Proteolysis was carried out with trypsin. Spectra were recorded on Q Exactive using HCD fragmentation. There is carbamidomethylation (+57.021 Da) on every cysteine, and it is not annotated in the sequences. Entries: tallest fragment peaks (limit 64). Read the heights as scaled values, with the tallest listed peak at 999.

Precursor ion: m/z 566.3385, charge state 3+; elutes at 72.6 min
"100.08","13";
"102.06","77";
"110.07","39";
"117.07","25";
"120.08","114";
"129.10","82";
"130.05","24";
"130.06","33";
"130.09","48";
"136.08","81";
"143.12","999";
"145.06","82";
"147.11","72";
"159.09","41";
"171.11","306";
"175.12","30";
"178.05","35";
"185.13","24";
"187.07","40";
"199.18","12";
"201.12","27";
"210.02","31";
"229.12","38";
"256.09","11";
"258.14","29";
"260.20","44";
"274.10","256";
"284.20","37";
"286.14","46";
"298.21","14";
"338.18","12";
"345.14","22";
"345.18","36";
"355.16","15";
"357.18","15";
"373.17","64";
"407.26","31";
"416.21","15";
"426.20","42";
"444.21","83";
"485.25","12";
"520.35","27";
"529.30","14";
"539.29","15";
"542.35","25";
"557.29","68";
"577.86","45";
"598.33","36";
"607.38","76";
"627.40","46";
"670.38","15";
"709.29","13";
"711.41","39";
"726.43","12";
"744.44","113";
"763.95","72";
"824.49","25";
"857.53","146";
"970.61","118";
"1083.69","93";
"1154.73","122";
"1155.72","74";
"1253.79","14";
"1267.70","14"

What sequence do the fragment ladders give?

The precursor appears at m/z 566.3385 with charge 3+; its neutral mass is 1695.994 Da.

The y series is read from the C-terminus and starts from water plus a proton (19.018):
y1 147.11: +128.09 = K
y2 260.20: +113.09 = L/I
y3 407.26: +147.06 = F
y4 520.35: +113.09 = L/I
y5 607.38: +87.03 = S
y6 744.44: +137.06 = H
y7 857.53: +113.09 = L/I
y8 970.61: +113.08 = L/I
y9 1083.69: +113.08 = L/I
y10 1154.73: +71.04 = A
y11 1253.79: +99.06 = V
Last y ion to MH+: 443.21 = an unresolved gap

From the N-terminus, the b series, with one proton (1.007) as its origin:
b2 171.11: +170.10 = possibly A + V, or G + L/I
b3 258.14: +87.03 = S
b 444.21: +186.07 = possibly W, or A + D, or E + G

Combined: (170.10 Da)S(186.07 Da)VALLLHSLFLK. These steps give only the mass of each gap. Any L could be I.

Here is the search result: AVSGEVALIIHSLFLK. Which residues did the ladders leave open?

Gap 170.10 -> AV (170.106)
Gap 186.07 -> GE (186.064)
Total: 1695.992 Da calculated, 1695.994 Da from the precursor.

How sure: 99%
Fragment matches: 143.12 is a2, 171.11 is b2, 274.10 is SGE internal, 857.53 is y7, 1154.73 is y10, 970.61 is y8, 120.08 is imm. F, 744.44 is y6, 1083.69 is y9, 444.21 is b5, 145.06 is SG internal, 129.10 is y1-H2O, 102.06 is imm. E, 607.38 is y5, 147.11 is y1, 763.95 is y14++, 373.17 is VSGE internal, 130.09 is y1-NH3, 627.40 is y11++, 286.14 is GEV internal, 577.86 is y10++, 260.20 is y2, 426.20 is b5-H2O, 187.07 is GE internal, 110.07 is imm. H, 229.12 is EV internal, 284.20 is VAL internal, 407.26 is y3, 258.14 is b3, 520.35 is y4, 201.12 is SL internal, 117.07 is SG-CO internal, 542.35 is y9++, 185.13 is AL internal, 357.18 is GEVA internal, 416.21 is a5, 1253.79 is y11, 298.21 is ALI internal, 338.18 is IHS internal, 485.25 is HSLF internal, 726.43 is y6-H2O, 256.09 is SGE-H2O internal